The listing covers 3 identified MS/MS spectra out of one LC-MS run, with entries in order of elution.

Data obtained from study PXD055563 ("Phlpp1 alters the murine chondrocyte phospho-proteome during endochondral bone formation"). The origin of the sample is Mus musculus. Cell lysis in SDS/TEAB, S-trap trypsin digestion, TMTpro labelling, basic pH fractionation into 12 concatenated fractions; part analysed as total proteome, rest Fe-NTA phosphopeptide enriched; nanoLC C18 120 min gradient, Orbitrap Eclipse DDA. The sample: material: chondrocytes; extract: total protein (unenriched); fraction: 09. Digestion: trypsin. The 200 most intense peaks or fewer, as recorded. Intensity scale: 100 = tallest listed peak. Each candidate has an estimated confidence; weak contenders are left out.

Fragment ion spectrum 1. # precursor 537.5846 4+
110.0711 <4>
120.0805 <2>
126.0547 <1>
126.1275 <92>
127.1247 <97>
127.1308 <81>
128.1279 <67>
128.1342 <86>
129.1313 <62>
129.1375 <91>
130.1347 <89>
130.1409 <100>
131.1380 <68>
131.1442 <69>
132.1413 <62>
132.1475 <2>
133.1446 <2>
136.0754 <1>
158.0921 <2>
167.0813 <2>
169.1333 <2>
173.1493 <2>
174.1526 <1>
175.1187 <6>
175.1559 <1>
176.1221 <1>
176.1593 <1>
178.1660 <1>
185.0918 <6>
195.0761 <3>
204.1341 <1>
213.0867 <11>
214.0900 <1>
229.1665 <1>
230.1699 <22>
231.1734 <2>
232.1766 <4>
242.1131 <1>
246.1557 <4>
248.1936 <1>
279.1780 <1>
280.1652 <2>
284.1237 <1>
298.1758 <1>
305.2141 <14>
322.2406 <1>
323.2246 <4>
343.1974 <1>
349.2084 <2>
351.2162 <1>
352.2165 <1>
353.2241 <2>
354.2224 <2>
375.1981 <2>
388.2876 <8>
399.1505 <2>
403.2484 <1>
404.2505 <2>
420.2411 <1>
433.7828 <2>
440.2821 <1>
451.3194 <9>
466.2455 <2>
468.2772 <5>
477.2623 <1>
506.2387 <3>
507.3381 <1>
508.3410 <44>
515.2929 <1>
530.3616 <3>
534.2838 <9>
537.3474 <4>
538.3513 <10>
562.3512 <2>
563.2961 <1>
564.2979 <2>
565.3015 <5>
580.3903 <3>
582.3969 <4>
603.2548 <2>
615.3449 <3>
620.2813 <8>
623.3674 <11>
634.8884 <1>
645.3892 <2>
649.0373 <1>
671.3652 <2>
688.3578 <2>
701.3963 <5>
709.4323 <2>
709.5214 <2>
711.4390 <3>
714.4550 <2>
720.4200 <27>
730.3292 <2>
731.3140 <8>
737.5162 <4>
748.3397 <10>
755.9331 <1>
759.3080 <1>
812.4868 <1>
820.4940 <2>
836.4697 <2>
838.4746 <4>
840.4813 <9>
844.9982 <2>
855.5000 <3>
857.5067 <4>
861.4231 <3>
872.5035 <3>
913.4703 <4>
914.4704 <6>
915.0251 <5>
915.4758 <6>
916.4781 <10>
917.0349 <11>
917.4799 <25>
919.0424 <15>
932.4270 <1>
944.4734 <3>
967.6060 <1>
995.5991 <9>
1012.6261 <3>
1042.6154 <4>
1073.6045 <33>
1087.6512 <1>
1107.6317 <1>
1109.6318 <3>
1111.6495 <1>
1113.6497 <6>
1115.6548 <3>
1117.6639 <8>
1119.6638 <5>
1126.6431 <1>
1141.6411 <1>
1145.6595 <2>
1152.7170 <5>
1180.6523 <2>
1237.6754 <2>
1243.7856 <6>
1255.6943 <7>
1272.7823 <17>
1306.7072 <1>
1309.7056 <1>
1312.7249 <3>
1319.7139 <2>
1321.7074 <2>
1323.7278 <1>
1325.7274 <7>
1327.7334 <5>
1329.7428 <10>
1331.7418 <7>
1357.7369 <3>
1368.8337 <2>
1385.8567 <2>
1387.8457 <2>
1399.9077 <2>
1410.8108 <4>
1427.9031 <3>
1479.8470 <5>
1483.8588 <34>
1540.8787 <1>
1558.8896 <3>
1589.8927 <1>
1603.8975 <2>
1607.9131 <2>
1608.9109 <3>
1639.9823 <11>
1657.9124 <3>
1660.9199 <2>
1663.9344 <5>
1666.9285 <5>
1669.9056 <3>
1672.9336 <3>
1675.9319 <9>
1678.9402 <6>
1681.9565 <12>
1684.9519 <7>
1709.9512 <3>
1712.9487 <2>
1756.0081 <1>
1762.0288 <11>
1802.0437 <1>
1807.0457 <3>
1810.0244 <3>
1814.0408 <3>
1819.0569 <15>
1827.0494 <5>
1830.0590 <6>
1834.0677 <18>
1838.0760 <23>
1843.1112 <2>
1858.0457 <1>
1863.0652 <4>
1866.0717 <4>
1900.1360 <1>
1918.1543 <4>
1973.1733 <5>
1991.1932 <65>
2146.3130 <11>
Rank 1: [+304.2071]-K[+304.2071]EEK[+304.2071]PN[+0.9840]GK[+304.2071] (99%)
What each peak is:
451.3194: y1+
508.3410: y2+
623.3674: y3+
720.4200: y4+
1152.7170: y5+
1410.8108: y7+
737.5162: b1+
433.7828: b2++
995.5991: b3+
1427.9031: b4+
714.4550: b4++
1639.9823: b6+
820.4940: b6++
709.5214: a1+
967.6060: a3+
1399.9077: a4+
305.2141: whole tag
126.1275: reporter
127.1247: reporter
127.1308: reporter
128.1279: reporter
128.1342: reporter
129.1313: reporter
129.1375: reporter
130.1347: reporter
130.1409: reporter
131.1380: reporter
131.1442: reporter
132.1413: reporter
132.1475: reporter
133.1446: reporter

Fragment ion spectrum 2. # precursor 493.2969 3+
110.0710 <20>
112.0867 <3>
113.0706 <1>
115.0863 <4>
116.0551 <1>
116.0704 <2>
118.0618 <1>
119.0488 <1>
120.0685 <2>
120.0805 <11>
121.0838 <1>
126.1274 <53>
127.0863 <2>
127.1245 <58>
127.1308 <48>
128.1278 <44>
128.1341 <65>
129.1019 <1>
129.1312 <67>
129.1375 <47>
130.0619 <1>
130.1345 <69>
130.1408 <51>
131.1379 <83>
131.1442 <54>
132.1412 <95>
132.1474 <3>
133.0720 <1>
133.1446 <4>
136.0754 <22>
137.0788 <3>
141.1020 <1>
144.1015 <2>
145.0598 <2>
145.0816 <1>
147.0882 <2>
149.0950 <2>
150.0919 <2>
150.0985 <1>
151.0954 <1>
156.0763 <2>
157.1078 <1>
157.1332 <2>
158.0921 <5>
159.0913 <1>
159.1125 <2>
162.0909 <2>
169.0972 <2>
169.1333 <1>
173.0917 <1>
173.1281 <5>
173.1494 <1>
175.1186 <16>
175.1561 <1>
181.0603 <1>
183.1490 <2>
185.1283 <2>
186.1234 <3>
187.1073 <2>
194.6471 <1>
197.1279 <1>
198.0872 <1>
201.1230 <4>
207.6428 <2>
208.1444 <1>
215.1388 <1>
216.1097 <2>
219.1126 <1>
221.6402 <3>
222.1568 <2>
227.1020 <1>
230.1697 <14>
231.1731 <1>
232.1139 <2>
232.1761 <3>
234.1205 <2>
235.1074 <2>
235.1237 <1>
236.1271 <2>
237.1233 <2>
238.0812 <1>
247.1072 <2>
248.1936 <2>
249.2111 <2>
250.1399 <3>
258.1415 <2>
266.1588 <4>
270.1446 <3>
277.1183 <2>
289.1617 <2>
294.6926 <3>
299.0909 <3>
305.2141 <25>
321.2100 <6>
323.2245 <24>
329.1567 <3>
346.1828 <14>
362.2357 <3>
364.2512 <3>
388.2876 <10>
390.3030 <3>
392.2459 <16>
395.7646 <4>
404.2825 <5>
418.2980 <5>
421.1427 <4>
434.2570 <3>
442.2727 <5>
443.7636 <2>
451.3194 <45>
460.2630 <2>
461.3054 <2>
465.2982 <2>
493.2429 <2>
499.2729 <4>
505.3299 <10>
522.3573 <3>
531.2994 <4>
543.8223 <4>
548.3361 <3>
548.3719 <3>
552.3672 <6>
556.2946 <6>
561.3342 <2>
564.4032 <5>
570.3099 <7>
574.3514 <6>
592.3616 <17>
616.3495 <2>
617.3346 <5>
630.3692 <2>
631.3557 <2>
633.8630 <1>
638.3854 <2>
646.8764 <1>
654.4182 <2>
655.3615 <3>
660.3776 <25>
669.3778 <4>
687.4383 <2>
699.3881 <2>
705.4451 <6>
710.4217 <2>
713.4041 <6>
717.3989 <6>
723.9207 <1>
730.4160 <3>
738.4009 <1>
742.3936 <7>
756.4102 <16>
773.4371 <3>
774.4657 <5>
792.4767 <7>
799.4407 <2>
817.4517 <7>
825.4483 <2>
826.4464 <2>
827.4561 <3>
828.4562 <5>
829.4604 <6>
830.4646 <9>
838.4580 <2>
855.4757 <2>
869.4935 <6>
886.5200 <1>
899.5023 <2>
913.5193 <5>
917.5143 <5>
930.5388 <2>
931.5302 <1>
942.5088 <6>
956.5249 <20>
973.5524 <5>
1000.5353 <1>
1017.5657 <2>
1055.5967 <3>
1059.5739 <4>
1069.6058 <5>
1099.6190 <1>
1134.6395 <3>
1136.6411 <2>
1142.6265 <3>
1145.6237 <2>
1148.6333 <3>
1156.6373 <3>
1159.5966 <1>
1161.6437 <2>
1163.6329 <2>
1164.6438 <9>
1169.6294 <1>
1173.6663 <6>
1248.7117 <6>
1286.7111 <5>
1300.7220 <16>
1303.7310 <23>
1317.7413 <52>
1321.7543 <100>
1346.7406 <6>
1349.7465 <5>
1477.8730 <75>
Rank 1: [+304.2071]-SISISVAR[+14.0157]GGGR (90%)
What each peak is:
175.1186: y1+
289.1617: y3+
346.1828: y4+
773.4371: y8+
886.5200: y9+
443.7636: y9++
973.5524: y10+
543.8223: y11++
392.2459: b1+
505.3299: b2+
592.3616: b3+
705.4451: b4+
792.4767: b5+
157.1078: y1-H2O+
158.0921: y1-NH3+
329.1567: y4-NH3+
499.2729: y5-NH3+
250.1399: y5-NH3++
570.3099: y6-NH3+
669.3778: y7-NH3+
756.4102: y8-NH3+
869.4935: y9-NH3+
956.5249: y10-NH3+
1069.6058: y11-NH3+
574.3514: b3-H2O+
687.4383: b4-H2O+
774.4657: b5-H2O+
364.2512: a1+
1477.8730: precursor+
112.0867: imm. R-NH3
305.2141: whole tag
126.1274: reporter
127.1245: reporter
127.1308: reporter
128.1278: reporter
128.1341: reporter
129.1312: reporter
129.1375: reporter
130.1345: reporter
130.1408: reporter
131.1379: reporter
131.1442: reporter
132.1412: reporter
132.1474: reporter
133.1446: reporter

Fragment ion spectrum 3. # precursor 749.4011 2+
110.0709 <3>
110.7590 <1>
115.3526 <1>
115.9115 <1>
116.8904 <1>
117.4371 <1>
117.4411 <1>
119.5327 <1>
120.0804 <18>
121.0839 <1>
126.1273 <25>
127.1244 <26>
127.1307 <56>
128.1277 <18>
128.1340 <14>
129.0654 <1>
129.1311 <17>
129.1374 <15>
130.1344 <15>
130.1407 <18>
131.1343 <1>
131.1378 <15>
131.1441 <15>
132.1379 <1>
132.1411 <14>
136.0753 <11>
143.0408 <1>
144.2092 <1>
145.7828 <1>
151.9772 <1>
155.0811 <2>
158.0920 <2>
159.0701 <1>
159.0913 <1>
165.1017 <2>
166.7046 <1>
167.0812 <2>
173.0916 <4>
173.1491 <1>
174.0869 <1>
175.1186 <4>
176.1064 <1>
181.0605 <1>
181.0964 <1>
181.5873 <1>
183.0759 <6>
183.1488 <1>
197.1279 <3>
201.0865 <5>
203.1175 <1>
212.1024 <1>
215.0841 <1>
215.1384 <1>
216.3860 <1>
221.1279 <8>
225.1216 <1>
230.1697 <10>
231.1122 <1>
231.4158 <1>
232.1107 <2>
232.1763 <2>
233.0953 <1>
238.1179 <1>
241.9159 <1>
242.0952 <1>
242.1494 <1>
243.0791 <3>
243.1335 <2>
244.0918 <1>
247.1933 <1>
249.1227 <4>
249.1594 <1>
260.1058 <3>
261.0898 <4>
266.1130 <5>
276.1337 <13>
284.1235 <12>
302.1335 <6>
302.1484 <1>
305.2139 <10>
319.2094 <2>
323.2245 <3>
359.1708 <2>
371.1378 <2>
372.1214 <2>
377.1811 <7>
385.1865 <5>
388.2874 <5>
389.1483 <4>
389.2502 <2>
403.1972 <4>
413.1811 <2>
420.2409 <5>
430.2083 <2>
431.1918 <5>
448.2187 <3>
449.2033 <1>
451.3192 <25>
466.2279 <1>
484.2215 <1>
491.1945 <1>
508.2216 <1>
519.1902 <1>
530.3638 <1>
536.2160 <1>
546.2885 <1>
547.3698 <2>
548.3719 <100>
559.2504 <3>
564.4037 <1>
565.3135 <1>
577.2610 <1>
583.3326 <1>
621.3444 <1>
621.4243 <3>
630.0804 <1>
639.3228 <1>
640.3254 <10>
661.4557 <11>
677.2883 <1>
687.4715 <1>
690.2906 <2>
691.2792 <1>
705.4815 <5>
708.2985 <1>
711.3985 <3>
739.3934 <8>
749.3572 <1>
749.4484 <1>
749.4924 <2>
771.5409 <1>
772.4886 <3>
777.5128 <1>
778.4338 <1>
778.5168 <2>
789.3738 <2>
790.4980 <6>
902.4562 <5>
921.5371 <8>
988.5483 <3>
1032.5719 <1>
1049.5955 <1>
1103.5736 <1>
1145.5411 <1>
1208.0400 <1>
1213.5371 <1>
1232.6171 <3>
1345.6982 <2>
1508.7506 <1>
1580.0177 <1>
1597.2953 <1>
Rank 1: EATFQMELPK[+304.2071] (99%)
What each peak is:
451.3192: y1+
548.3719: y2+
661.4557: y3+
790.4980: y4+
921.5371: y5+
1049.5955: y6+
201.0865: b2+
302.1335: b3+
449.2033: b4+
577.2610: b5+
708.2985: b6+
530.3638: y2-H2O+
772.4886: y4-H2O+
1032.5719: y6-NH3+
183.0759: b2-H2O+
284.1235: b3-H2O+
431.1918: b4-H2O+
559.2504: b5-H2O+
690.2906: b6-H2O+
691.2792: b6-NH3+
173.0916: a2+
215.1384: internal EL-CO
221.1279: internal TF-CO
225.1216: internal EL-H2O
231.1122: internal TF-H2O
232.1107: internal QM-CO
233.0953: internal ME-CO
243.0791: internal ME-H2O
243.1335: internal EL
249.1227: internal TF
260.1058: internal QM
261.0898: internal ME
276.1337: internal FQ
359.1708: internal TFQ-H2O
371.1378: internal QME-H2O
377.1811: internal TFQ
389.1483: internal QME
448.2187: internal ATFQ
508.2216: internal TFQM
536.2160: internal FQME
120.0804: imm. F
305.2139: whole tag
126.1273: reporter
127.1244: reporter
127.1307: reporter
128.1277: reporter
128.1340: reporter
129.1311: reporter
129.1374: reporter
130.1344: reporter
130.1407: reporter
131.1343: reporter
131.1378: reporter
131.1441: reporter
132.1379: reporter
132.1411: reporter
121.0839: imm. F isotope